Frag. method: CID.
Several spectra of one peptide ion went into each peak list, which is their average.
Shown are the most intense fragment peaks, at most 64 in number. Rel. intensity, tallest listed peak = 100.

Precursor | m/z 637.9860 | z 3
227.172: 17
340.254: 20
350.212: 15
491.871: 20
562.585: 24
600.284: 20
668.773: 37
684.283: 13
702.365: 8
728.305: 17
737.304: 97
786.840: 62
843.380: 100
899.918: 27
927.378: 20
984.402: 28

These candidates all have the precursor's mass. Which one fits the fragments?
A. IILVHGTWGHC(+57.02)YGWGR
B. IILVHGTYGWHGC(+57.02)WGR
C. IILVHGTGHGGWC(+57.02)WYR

Final answer: C, IILVHGTGHGGWC(+57.02)WYR. b and y ions matched: 7 for A, 7 for B and 10 for C.

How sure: 99%
Identified fragments:
ion	m/z
y4	684.283
y6 +GW	927.378
y7 +G	984.402
y11²⁺	668.773
y12²⁺ +H	737.304
y13²⁺ +V	786.840
y14²⁺ +L	843.380
y14³⁺	562.585
y15²⁺ +I	899.918
y15³⁺	600.284
b2 +II	227.172
b3 +L	340.254
y12-H2O²⁺	728.305
internal LVH	350.212